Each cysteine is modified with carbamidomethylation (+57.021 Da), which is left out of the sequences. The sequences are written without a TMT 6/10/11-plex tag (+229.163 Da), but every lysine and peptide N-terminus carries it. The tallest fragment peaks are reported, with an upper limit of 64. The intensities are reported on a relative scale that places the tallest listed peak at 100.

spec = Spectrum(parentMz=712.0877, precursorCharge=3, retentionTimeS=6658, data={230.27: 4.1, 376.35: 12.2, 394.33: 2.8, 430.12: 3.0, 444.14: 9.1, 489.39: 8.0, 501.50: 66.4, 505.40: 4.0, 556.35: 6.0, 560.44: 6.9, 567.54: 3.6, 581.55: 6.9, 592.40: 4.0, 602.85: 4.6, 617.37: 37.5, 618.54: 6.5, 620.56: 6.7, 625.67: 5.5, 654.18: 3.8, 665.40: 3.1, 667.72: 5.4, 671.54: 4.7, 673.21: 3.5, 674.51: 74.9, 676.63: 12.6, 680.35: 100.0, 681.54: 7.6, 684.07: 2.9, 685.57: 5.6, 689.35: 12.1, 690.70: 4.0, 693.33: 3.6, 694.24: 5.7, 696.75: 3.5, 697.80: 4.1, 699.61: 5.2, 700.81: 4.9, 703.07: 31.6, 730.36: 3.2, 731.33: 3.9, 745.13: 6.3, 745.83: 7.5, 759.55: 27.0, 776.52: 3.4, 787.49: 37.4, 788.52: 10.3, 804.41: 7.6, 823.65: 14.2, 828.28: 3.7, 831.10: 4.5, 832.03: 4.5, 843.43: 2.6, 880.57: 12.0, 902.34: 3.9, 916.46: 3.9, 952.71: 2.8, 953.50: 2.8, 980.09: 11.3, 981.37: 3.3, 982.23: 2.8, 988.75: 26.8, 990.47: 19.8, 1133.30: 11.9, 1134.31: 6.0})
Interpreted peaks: 376.35: y1+, 489.39: y2+, 560.44: y3+, 617.37: y4+, 730.36: y5+, 430.12: b2+, 444.14: b4++, 501.50: b5++, 703.07: b9++, 823.65: b12++, 674.51: y11++ or b8++, 759.55: b10++ or a3+, 787.49: y6+ or b3+, 618.54: y4+ isotope
Suggested sequence: SLKVDCAN[+0.9840]GIGALK (prob. 95%)
Elemental formula: C85[13C]12H167N20[15N]3O27S
Calculated monoisotopic mass: 2133.2436 Da
Error: -1.1 ppm
Cleavages seen: 8 of 13
Protein: Phosphoacetylglucosamine mutase (PGM3, O95394)
Protein positions: 207-220
Neutral mass: 2133.241 Da
Residues the ladder does not order: S1-L2, K3-V4, C6-G9

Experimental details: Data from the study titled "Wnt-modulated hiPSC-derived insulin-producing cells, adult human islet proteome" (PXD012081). Sample: Homo sapiens. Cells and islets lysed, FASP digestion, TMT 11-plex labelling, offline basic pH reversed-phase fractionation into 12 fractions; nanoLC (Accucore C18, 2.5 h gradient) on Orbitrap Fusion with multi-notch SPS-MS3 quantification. Sample conditions: run type: fraction series; material: hiPSC-derived pancreatic endocrine cells and adult pancreatic islets (mixed in TMT pool); extract: basic pH reversed-phase peptide fraction. Digestion: trypsin. The fragmentation method was CID, and the measurements were made on Orbitrap Fusion. Low-resolution MS/MS; allow 0.5 m/z on fragment masses.